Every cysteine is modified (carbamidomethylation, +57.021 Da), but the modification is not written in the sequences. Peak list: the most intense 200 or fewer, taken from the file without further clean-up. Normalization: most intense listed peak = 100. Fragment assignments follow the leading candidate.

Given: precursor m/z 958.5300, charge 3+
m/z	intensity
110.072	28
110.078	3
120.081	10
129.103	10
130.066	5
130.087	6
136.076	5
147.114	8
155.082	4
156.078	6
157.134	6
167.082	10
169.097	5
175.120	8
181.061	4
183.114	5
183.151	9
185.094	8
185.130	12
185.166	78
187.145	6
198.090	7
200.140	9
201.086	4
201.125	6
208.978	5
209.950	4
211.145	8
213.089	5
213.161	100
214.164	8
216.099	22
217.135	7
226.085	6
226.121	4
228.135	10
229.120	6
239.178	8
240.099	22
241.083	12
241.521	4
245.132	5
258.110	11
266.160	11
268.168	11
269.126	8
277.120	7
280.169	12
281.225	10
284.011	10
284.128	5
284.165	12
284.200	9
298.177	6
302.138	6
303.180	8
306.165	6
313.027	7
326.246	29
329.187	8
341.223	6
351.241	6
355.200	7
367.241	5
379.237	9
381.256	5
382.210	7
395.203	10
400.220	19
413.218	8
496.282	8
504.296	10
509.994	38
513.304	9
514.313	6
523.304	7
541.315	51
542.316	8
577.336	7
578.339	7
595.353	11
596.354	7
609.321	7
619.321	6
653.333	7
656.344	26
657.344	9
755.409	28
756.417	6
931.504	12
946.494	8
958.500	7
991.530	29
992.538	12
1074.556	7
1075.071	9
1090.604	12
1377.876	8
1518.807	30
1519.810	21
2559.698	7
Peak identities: imm. H at 110.072, y1-18 at 129.103, y1-17 at 130.087, y1 at 147.114, a2 at 185.166, b2 at 213.161, b2 iso1 at 214.164, int. AET-18 at 284.128, int. VLA at 284.200, int. AET at 302.138, b3 at 326.246, int. SGLH at 395.203, int. LATN at 400.220, y5-18 at 523.304, y5 at 541.315, y5 iso1 at 542.316, b6-17 at 595.353, b6-17 iso1 at 596.354, y6 at 656.344, y6 iso1 at 657.344, y7 at 755.409, y7 iso1 at 756.417, y9 at 991.530, y9 iso1 at 992.538, y20^2 at 1075.071, y10 at 1090.604
Match: IVLATNIAETSITIN(+0.98)DIVHVVDSGLHK [75%] / IVLATN(+0.98)IAETSITINDIVHVVDSGLHK [15%]
Positional isomers that this scan does not fully resolve.

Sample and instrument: Sampled organism(s): Homo sapiens. The protein sample was treated with trypsin for digestion. Ion dissociation was performed by HCD.